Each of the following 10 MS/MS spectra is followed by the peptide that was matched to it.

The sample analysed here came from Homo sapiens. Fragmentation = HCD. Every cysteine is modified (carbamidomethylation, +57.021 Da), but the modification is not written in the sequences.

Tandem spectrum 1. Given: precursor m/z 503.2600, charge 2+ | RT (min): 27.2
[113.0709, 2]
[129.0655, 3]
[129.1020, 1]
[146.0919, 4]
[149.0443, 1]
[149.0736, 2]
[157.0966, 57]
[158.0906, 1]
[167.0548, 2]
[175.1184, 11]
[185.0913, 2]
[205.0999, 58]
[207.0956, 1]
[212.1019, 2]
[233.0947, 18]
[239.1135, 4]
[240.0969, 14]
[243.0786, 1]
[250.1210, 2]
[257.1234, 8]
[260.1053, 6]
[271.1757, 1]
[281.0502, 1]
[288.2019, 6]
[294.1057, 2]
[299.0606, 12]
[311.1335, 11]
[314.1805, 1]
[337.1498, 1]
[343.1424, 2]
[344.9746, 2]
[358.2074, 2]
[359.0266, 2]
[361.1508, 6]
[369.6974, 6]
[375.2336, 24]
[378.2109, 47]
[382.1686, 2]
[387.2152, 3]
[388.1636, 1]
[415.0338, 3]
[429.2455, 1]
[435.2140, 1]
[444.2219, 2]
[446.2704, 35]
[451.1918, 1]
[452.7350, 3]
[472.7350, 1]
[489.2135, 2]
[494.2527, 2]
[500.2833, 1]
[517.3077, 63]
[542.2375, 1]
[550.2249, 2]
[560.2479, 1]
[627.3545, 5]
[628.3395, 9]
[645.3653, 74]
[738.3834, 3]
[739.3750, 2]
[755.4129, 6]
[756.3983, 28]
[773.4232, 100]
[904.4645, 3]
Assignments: 175.1184 y1 +R; 288.2019 y2 +L; 375.2336 y3 +S; 446.2704 y4 +A; 517.3077 y5 +A; 645.3653 y6 +Q; 773.4232 y7 +Q; 387.2152 y7 2+; 904.4645 y8 +M; 452.7350 y8 2+; 233.0947 b2 +TM; 361.1508 b3 +Q; 489.2135 b4 +Q; 560.2479 b5 +A; 158.0906 y1-NH3; 271.1757 y2-NH3; 358.2074 y3-NH3; 429.2455 y4-NH3; 500.2833 y5-NH3; 627.3545 y6-H2O; 628.3395 y6-NH3; 314.1805 y6-H2O 2+; 755.4129 y7-H2O; 756.3983 y7-NH3; 378.2109 y7-H2O 2+; 444.2219 y8-NH3 2+; 343.1424 b3-H2O; 542.2375 b5-H2O; 205.0999 a2; 494.2527 precursor-H2O 2+; 257.1234 internal QQ; 260.1053 internal MQ; 388.1636 internal MQQ
Best candidate: TMQQAASLR
Assignment confidence: 99%
Other contenders: n/a
Explained intensity: 78%; Cleavages seen: 8 of 8; Neutral mass: 1004.505 Da

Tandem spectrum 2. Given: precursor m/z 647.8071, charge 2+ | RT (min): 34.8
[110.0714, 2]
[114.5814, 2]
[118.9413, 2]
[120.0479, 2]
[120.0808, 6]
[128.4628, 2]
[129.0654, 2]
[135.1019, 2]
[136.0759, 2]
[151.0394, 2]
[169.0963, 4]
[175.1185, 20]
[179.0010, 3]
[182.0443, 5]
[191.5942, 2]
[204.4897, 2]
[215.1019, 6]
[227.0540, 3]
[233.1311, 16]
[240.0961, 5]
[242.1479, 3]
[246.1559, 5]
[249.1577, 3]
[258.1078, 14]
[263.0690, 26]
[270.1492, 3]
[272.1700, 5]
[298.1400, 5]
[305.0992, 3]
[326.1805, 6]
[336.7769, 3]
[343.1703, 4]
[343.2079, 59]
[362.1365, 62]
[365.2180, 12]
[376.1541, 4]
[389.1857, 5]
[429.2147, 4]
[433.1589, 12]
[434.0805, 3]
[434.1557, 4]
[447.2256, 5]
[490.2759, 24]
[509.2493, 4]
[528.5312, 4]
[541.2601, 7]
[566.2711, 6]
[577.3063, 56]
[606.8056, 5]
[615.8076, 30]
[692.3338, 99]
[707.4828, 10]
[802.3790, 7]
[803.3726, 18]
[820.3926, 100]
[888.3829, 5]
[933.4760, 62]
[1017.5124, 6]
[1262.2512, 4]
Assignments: 175.1185 y1 +R; 246.1559 y2 +A; 343.2079 y3 +P; 490.2759 y4 +F; 577.3063 y5 +S; 692.3338 y6 +D; 820.3926 y7 +Q; 933.4760 y8 +L; 215.1019 b2 +VD; 362.1365 b3 +M[Oxidation]; 326.1805 y3-NH3; 802.3790 y7-H2O; 803.3726 y7-NH3; 298.1400 b3-CH4SO; 615.8076 precursor-CH4SO 2+; 169.0963 internal PA; 242.1479 internal LQ; 263.0690 internal DM[Oxidation]; 376.1541 internal DM[Oxidation]L; 389.1857 internal M[Oxidation]LQ; 120.0808 imm F
Best candidate: VDM[Oxidation]LQDSFPAR
Assignment confidence: 99%
Other contenders: n/a
Explained intensity: 77%; Cleavages seen: 9 of 10; Neutral mass: 1293.600 Da

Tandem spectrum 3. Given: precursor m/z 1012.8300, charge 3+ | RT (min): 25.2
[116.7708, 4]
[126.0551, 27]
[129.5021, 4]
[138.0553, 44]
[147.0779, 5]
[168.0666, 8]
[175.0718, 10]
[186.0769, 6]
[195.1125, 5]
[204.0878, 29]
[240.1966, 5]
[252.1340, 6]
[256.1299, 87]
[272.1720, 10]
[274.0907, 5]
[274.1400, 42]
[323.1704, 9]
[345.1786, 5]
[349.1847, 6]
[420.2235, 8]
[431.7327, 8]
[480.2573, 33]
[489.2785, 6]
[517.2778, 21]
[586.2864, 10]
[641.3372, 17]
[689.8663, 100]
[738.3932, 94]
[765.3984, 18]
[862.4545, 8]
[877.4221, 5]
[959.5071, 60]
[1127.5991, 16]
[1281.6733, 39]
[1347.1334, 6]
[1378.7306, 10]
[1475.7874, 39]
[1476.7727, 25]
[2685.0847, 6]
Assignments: 272.1720 y2 +PR; 765.3984 y7; 862.4545 y8 +P; 431.7327 y8 2+; 959.5071 y9 +P; 480.2573 y9 2+; 1127.5991 y11 +PA; 1281.6733 y13 +PG; 641.3372 y13 2+; 1378.7306 y14 +P; 689.8663 y14 2+; 1475.7874 y15 +P; 738.3932 y15 2+; 175.0718 b2 +SS; 274.1400 b3 +V; 345.1786 b4 +A; 256.1299 b3-H2O; 147.0779 a2; 195.1125 internal PP; 252.1340 internal PPG; 323.1704 internal GAPP; 420.2235 internal PPGPA; 517.2778 internal PPPGPA; 586.2864 internal PSSTNV
Best candidate: SSVAPSSTNVESSAEGAPPPGPAPPPATSHPR
Assignment confidence: 90%
Other contenders: n/a
Explained intensity: 78%; Cleavages seen: 11 of 31; Neutral mass: 3035.468 Da

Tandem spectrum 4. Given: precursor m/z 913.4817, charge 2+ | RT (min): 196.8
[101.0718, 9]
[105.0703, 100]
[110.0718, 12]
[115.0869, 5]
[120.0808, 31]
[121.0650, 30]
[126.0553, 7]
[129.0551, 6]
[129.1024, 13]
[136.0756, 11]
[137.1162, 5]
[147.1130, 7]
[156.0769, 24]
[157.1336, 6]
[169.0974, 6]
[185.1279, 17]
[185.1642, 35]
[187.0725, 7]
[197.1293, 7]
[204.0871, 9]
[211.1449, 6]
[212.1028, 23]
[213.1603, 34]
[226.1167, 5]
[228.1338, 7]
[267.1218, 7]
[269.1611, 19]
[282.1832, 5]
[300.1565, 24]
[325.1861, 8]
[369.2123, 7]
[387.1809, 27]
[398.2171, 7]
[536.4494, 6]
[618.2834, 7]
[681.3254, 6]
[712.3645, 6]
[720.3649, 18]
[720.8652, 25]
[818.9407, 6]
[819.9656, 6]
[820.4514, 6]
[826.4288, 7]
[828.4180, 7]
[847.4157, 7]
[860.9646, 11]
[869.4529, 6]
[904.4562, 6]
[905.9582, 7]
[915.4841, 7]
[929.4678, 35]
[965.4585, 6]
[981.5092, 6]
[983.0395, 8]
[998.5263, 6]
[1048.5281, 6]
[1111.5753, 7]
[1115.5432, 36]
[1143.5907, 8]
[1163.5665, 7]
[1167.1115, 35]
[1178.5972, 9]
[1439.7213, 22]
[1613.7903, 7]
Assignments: 156.0769 y1 +H; 269.1611 y2 +L; 828.4180 y7; 929.4678 y8 +T; 1115.5432 y9 +W; 1439.7213 y12 +PNL; 720.3649 y12 2+; 1613.7903 y14 +SS; 213.1603 b2 +VL; 998.5263 b9; 282.1832 b3-H2O; 369.2123 b4-H2O; 981.5092 b9-NH3; 185.1642 a2; 904.4562 precursor-H2O 2+; 325.1861 internal PNL; 110.0718 imm H; 720.8652 y12 2+ M+1
Best candidate: VLSSPNLWTDMTLVLH
Assignment confidence: 90%
Other contenders: n/a
Explained intensity: 36%; Cleavages seen: 7 of 15; Neutral mass: 1824.949 Da

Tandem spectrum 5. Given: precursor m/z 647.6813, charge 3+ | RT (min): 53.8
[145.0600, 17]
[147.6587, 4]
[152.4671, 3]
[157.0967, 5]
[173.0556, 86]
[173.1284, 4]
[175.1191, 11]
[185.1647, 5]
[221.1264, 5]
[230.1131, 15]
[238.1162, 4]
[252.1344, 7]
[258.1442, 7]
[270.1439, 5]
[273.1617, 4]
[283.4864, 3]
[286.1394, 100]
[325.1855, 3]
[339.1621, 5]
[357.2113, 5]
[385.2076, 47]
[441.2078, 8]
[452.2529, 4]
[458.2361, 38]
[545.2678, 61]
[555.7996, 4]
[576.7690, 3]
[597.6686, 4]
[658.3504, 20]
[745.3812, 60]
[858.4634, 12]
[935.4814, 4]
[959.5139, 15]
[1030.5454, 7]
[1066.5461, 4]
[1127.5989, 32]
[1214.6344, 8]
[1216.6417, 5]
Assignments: 175.1191 y1 +R; 458.2361 y4 +PGE; 545.2678 y5 +S; 658.3504 y6 +L; 745.3812 y7 +S; 858.4634 y8 +L; 959.5139 y9 +T; 1030.5454 y10 +A; 1127.5989 y11 +P; 1214.6344 y12 +S; 173.0556 b1 +[Carbamyl]-E; 286.1394 b2 +I; 385.2076 b3 +V; 441.2078 y4-NH3; 1066.5461 b10-NH3; 145.0600 a1; 258.1442 a2; 357.2113 a3; 230.1131 internal TQ; 252.1344 internal PAT-H2O; 270.1439 internal PAT
Best candidate: [Carbamyl]-EIVLTQSPATLSLSPGER
Assignment confidence: 99%
Other contenders: n/a
Explained intensity: 89%; Cleavages seen: 13 of 17; Neutral mass: 1940.022 Da

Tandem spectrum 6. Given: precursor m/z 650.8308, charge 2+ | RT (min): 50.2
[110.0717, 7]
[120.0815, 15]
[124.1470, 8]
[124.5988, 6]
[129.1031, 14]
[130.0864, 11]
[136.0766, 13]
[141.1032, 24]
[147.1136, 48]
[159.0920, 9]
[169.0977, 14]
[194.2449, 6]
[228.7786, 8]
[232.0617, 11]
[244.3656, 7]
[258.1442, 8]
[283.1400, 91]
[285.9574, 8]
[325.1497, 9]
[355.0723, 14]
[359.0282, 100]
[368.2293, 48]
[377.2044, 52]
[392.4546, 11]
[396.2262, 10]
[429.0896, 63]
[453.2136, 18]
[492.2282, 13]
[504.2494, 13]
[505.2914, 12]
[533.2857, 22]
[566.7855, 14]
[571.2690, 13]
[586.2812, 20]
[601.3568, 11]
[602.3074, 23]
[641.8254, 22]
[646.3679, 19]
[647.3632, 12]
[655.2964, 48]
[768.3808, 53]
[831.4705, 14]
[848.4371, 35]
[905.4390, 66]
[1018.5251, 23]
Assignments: 147.1136 y1 +K; 377.2044 y3 +TE; 492.2282 y4 +D; 655.2964 y5 +Y; 768.3808 y6 +I; 905.4390 y7 +H; 1018.5251 y8 +I; 566.7855 y9 2+ +N; 602.3074 y10 2+ +A; 169.0977 b2 +PA; 283.1400 b3 +N; 396.2262 b4 +I; 533.2857 b5 +H; 646.3679 b6 +I; 129.1031 y1-H2O; 130.0864 y1-NH3; 258.1442 y2-H2O; 504.2494 b9-H2O 2+; 141.1032 a2; 368.2293 a4; 505.2914 a5; 641.8254 precursor-H2O 2+; 110.0717 imm H; 136.0766 imm Y
Best candidate: PANIHIYDTEK
Assignment confidence: 99%
Other contenders: n/a
Explained intensity: 63%; Cleavages seen: 9 of 10; Neutral mass: 1299.647 Da

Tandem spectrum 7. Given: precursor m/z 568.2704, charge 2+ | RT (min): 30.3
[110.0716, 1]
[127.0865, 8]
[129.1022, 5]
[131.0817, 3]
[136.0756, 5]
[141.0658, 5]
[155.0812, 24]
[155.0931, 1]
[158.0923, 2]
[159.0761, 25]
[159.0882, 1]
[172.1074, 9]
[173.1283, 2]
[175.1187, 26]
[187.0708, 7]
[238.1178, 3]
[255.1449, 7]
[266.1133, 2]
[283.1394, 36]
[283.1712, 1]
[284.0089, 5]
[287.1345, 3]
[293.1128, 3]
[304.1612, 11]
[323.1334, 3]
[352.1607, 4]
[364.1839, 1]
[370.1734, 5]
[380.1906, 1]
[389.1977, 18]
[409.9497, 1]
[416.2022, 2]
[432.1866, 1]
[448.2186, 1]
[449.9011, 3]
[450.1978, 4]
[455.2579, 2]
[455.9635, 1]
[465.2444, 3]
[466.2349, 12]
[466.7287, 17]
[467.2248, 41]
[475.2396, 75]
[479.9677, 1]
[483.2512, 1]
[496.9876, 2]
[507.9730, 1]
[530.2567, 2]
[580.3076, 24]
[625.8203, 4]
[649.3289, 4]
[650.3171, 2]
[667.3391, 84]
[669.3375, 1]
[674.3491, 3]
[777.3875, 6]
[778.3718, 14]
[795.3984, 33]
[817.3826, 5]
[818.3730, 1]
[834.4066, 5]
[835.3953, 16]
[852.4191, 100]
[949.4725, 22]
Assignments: 175.1187 y1 +R; 304.1612 y2 +E; 467.2248 y3 +Y; 580.3076 y4 +L; 667.3391 y5 +S; 795.3984 y6 +Q; 852.4191 y7 +G; 949.4725 y8 +P; 475.2396 y8 2+; 187.0708 b2 +DA; 158.0923 y1-NH3; 287.1345 y2-NH3; 450.1978 y3-NH3; 649.3289 y5-H2O; 650.3171 y5-NH3; 777.3875 y6-H2O; 778.3718 y6-NH3; 389.1977 y6-H2O 2+; 834.4066 y7-H2O; 835.3953 y7-NH3; 466.2349 y8-H2O 2+; 466.7287 y8-NH3 2+; 266.1133 b3-H2O; 323.1334 b4-H2O; 159.0761 a2; 127.0865 internal PG-CO; 155.0812 internal PG; 283.1394 internal PGQ; 293.1128 internal YE; 364.1839 internal SLY; 370.1734 internal PGQS; 136.0756 imm Y
Best candidate: DAPGQSLYER
Assignment confidence: 99%
Other contenders: n/a
Explained intensity: 88%; Cleavages seen: 8 of 9; Neutral mass: 1134.526 Da

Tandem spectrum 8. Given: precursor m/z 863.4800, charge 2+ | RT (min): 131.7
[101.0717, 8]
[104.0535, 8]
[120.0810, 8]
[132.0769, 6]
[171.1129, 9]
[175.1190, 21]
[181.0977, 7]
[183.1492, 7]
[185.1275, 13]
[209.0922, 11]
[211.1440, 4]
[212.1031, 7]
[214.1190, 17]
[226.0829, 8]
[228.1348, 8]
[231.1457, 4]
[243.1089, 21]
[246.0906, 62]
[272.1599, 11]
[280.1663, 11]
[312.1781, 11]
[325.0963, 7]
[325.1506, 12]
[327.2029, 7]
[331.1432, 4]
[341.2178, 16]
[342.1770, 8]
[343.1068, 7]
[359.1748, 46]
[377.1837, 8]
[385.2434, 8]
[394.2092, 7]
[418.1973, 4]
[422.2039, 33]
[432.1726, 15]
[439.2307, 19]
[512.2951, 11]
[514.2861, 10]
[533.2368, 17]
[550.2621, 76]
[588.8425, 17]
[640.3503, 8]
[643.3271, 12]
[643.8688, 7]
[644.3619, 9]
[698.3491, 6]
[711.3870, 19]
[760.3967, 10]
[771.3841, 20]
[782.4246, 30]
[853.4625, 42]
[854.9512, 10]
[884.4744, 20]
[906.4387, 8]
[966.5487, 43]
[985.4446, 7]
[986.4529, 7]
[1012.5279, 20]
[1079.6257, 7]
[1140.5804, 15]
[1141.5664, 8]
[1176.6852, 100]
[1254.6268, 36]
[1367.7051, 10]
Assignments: 175.1190 y1 +R; 312.1781 y2 +H; 512.2951 y4 +SL; 640.3503 y5 +Q; 711.3870 y6 +A; 782.4246 y7 +A; 853.4625 y8 +A; 966.5487 y9 +L; 1079.6257 y10 +I; 1176.6852 y11 +P; 588.8425 y11 2+; 209.0922 b2 +[Gln->pyro-Glu]-QP; 422.2039 b4 +VN; 550.2621 b5 +Q; 760.3967 b7 +PI; 643.8688 y12-H2O 2+; 644.3619 y12-NH3 2+; 533.2368 b5-NH3; 181.0977 a2; 280.1663 a3; 394.2092 a4; 854.9512 precursor-NH3 2+; 183.1492 internal PI-CO; 185.1275 internal LA; 211.1440 internal PI; 214.1190 internal VN; 243.1089 internal NQ; 327.2029 internal LAAA; 342.1770 internal VNQ; 439.2307 internal PVNQ; 101.0717 imm Q
Best candidate: [Gln->pyro-Glu]-QPVNQPILAAAQSLHR
Assignment confidence: 90%
Other contenders: n/a
Explained intensity: 58%; Cleavages seen: 12 of 15; Neutral mass: 1724.945 Da

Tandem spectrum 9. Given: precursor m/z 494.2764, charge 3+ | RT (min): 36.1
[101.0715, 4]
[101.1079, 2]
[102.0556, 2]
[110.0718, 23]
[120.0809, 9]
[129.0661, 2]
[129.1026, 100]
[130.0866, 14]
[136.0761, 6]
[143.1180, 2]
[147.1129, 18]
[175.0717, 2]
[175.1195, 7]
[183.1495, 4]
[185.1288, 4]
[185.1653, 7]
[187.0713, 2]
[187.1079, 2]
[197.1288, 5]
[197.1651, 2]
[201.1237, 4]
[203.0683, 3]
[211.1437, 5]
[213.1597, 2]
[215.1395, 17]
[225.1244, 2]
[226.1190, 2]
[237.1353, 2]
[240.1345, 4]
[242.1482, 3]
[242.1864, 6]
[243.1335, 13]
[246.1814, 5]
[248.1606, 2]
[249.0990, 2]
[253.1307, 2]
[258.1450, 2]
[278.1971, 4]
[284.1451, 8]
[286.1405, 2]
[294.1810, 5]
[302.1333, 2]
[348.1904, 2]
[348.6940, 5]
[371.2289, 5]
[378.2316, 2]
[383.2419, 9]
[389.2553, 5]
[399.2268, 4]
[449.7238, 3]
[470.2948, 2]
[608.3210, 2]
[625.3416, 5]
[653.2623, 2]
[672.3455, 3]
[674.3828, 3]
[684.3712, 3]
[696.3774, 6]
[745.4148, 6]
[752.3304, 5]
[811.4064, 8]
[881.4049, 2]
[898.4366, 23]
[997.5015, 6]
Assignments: 147.1129 y1 +K; 246.1814 y2 +V; 383.2419 y3 +H; 625.3416 y5 +NQ; 696.3774 y6 +A; 348.6940 y6 2+; 811.4064 y7 +D; 898.4366 y8 +S; 449.7238 y8 2+; 997.5015 y9 +V; 684.3712 y12 2+ +KEL; 242.1864 b2 +IK; 371.2289 b3 +E; 129.1026 y1-H2O; 130.0866 y1-NH3; 608.3210 y5-NH3; 881.4049 y8-NH3; 302.1333 internal VSD; 470.2948 internal KELV; 101.0715 imm Q; 101.1079 imm K; 102.0556 imm E; 110.0718 imm H
Best candidate: IKELVSDANQHVK
Assignment confidence: 99%
Other contenders: n/a
Explained intensity: 60%; Cleavages seen: 11 of 12; Neutral mass: 1479.807 Da

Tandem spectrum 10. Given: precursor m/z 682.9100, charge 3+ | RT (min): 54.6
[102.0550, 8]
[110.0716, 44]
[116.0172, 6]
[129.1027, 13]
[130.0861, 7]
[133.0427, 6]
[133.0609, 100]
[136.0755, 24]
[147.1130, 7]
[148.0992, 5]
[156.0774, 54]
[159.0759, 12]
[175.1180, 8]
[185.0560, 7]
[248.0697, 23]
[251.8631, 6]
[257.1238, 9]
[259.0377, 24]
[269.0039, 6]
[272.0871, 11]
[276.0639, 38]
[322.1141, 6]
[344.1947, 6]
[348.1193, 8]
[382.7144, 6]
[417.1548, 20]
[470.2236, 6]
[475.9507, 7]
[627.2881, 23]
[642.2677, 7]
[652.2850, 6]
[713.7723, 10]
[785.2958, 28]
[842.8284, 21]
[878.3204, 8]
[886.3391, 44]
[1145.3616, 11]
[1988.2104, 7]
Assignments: 156.0774 y1 +H; 257.1238 y2 +T; 417.1548 y3 +C; 627.2881 y5 +PL; 785.2958 y13 2+; 842.8284 y14 2+ +D; 886.3391 y15 2+ +S; 276.0639 b2 +DC; 248.0697 a2; 102.0550 imm E; 110.0716 imm H; 133.0427 imm C(cam)
Best candidate: DCSDGSDEQHCEPLCTH
Assignment confidence: 90%
Other contenders: n/a
Explained intensity: 50%; Cleavages seen: 7 of 16; Neutral mass: 2045.708 Da